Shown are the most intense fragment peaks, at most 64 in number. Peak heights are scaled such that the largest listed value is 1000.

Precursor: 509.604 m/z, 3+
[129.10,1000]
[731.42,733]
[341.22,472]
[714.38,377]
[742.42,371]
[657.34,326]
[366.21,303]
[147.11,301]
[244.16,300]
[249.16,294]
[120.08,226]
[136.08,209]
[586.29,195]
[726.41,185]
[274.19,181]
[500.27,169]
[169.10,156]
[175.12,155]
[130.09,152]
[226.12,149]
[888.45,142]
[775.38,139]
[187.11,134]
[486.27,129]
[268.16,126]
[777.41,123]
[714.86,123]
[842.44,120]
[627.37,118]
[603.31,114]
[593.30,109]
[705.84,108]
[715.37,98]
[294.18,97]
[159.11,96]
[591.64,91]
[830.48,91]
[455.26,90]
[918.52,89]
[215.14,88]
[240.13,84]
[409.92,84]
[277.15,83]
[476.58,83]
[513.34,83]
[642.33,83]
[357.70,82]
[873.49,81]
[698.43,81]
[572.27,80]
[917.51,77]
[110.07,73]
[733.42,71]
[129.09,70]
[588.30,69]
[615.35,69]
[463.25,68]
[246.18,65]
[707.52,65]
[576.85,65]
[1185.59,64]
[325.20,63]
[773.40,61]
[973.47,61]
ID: VNKDDIQKMNPPK (0.99)
Intensity explained: 31% | Backbone bonds with an ion: 9 of 12 | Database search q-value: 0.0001 | Observed mass: 1525.790 Da
Assigned peaks:
[129.10,1000] = y1-18
[731.42,733] = unassigned
[341.22,472] = y3
[714.38,377] = unassigned
[742.42,371] = unassigned
[657.34,326] = y11^2
[366.21,303] = unassigned
[147.11,301] = y1
[244.16,300] = y2
[249.16,294] = unassigned
[120.08,226] = unassigned
[136.08,209] = unassigned
[586.29,195] = unassigned
[726.41,185] = unassigned
[274.19,181] = unassigned
[500.27,169] = unassigned
[169.10,156] = unassigned
[175.12,155] = unassigned
[130.09,152] = y1-17
[226.12,149] = unassigned
[888.45,142] = unassigned
[775.38,139] = unassigned
[187.11,134] = unassigned
[486.27,129] = unassigned
[268.16,126] = unassigned
[777.41,123] = unassigned
[714.86,123] = unassigned
[842.44,120] = unassigned
[627.37,118] = unassigned
[603.31,114] = unassigned
[593.30,109] = y10^2
[705.84,108] = unassigned
[715.37,98] = unassigned
[294.18,97] = unassigned
[159.11,96] = unassigned
[591.64,91] = unassigned
[830.48,91] = unassigned
[455.26,90] = y4
[918.52,89] = unassigned
[215.14,88] = unassigned
[240.13,84] = unassigned
[409.92,84] = unassigned
[277.15,83] = unassigned
[476.58,83] = y12^3
[513.34,83] = unassigned
[642.33,83] = b11^2
[357.70,82] = y6^2
[873.49,81] = unassigned
[698.43,81] = unassigned
[572.27,80] = b5
[917.51,77] = unassigned
[110.07,73] = unassigned
[733.42,71] = unassigned
[129.09,70] = unassigned
[588.30,69] = unassigned
[615.35,69] = unassigned
[463.25,68] = unassigned
[246.18,65] = unassigned
[707.52,65] = unassigned
[576.85,65] = unassigned
[1185.59,64] = y10
[325.20,63] = unassigned
[773.40,61] = unassigned
[973.47,61] = unassigned

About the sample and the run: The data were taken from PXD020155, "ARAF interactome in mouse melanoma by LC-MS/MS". The sample analysed here came from Mus musculus. The sample: strain: NRAS-mutated mouse melanoma cells; material: cultured melanoma cells; medium: HAM F-12 with 10% fetal bovine serum; extract: anti-ARAF immunoprecipitation, on-bead tryptic digest. The peptides result from digestion with trypsin. The mass spectrometer used was Q Exactive HF-X, with HCD as the fragmentation method.